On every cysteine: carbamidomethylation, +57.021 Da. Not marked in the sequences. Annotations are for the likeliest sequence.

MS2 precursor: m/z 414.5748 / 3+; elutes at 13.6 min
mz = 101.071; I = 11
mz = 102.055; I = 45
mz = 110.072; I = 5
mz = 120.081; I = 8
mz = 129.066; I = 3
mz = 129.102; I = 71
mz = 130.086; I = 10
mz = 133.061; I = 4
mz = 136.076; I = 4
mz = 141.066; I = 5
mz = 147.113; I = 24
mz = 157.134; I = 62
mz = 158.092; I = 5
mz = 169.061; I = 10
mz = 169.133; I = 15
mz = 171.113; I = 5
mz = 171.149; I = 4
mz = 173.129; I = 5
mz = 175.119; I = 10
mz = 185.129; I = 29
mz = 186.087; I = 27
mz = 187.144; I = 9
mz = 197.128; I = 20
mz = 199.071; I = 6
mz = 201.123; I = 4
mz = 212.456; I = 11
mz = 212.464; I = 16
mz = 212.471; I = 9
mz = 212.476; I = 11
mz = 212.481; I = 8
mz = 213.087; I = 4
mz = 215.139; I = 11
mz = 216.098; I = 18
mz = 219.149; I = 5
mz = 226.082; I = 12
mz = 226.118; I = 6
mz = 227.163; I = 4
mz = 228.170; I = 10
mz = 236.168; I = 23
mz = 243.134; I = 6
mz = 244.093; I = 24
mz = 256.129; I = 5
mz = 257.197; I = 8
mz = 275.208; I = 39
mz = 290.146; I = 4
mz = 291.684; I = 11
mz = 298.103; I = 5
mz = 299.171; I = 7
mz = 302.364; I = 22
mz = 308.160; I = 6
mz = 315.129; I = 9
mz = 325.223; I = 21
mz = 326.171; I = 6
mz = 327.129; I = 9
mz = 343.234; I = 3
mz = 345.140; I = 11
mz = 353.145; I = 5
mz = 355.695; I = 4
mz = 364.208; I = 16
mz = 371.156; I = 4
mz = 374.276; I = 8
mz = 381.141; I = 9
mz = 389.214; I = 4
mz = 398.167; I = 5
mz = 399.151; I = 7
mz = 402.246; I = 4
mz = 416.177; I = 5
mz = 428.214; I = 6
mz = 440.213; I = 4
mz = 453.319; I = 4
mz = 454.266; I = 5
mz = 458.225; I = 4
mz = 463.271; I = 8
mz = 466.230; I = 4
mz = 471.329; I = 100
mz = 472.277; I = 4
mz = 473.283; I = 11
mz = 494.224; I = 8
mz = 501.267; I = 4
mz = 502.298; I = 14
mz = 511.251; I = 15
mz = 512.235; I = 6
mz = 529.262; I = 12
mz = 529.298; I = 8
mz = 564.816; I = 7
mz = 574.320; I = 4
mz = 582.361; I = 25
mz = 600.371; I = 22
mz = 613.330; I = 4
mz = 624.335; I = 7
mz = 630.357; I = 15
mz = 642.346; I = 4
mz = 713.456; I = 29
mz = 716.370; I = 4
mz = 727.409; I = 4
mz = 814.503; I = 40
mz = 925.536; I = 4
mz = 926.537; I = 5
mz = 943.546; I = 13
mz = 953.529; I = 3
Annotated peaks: imm. E 102.055 | y1-H2O 129.102 | y1-NH3 130.086 | y1 147.113 | a2 157.134 | int(AN-CO) 158.092 | int(PV-CO) 169.133 | b2 185.129 | int(AN) 186.087 | int(TL-CO) 187.144 | int(PV) 197.128 | int(TL) 215.139 | int(NE-CO) 216.098 | int(NE-H2O) 226.082 | int(VK) 228.170 | y4²⁺ 236.168 | int(LE) 243.134 | int(NE) 244.093 | y2-H2O 257.197 | y2 275.208 | y5-H2O²⁺ 291.684 | b3 299.171 | int(EPV-H2O) 308.160 | int(ANE) 315.129 | int(PVK) 325.223 | int(EPV) 326.171 | int(NET-H2O) 327.129 | int(NET) 345.140 | y3 374.276 | int(ANET) 416.177 | b4 428.214 | y4-H2O 453.319 | int(EPVK) 454.266 | int(NETL) 458.225 | y8-H2O²⁺ 463.271 | y4 471.329 | y8²⁺ 472.277 | a5 501.267 | b5-H2O 511.251 | b5-NH3 512.235 | b5 529.262 | y9²⁺ 529.298 | y10²⁺ 564.816 | y5-H2O 582.361 | y5 600.371 | b6-H2O 624.335 | b6 642.346 | y6 713.456 | y7 814.503 | y8-H2O 925.536 | y8 943.546
Best candidate: LANETLEPVKK, 0.99
Modified residues: none | Elemental formula: C55H96N14O18 | Explained intensity: 73% | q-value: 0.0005 | Observed mass: 1240.703 Da

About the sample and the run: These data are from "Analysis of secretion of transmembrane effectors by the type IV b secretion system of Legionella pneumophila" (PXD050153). Derived from Legionella pneumophila. The digest was prepared with trypsin. Spectra were recorded on Q Exactive using HCD fragmentation.